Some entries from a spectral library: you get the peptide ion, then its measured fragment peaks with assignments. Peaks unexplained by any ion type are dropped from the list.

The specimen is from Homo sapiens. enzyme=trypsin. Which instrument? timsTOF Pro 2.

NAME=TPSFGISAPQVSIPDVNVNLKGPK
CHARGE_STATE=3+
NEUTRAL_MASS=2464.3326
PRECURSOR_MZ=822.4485
(325.185 : 17) [int PQV]
(415.191 : 14) [b4-H2O]
(429.286 : 33) [y4]
(502.261 : 17) [int PSFGI]
(603.308 : 64) [b6]
(656.413 : 26) [y6]
(672.326 : 16) [b7-H2O]
(743.366 : 88) [b8-H2O]
(761.381 : 121) [b8]
(869.513 : 84) [y8]
(968.603 : 43) [y9]
(986.490 : 154) [b10]
(1067.570 : 10) [b11-H2O]
(1083.604 : 92) [y10]
(1085.557 : 65) [b11]
(1134.124 : 13) [y22²⁺]
(1154.577 : 200) [b12-H2O]
(1163.643 : 23) [y11-NH3]
(1172.597 : 117) [b12]
(1180.665 : 1000) [y11]
(1267.667 : 36) [b13-H2O]
(1285.669 : 45) [b13]
(1293.739 : 78) [y12]
(1704.933 : 26) [y16]
(2465.324 : 257) [precursor]
Conf.: 98%

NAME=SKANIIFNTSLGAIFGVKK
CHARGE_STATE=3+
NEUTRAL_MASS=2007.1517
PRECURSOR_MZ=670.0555
(375.199 : 136) [int IFN]
(495.273 : 140) [b9²⁺]
(501.308 : 35) [y10-H2O²⁺]
(578.350 : 151) [y5]
(599.383 : 333) [a6]
(627.375 : 677) [b6]
(762.479 : 234) [y7]
(774.441 : 185) [b7]
(819.506 : 1000) [y8]
(972.516 : 12) [b9-NH3]
(989.532 : 123) [b9]
(1019.603 : 221) [y10]
(1058.540 : 542) [b10-H2O]
(1120.671 : 210) [y11]
(1234.697 : 366) [y12]
(1246.666 : 151) [b12]
(1381.765 : 190) [y13]
(1494.835 : 119) [y14]
(1793.009 : 342) [y17]
Conf.: 99%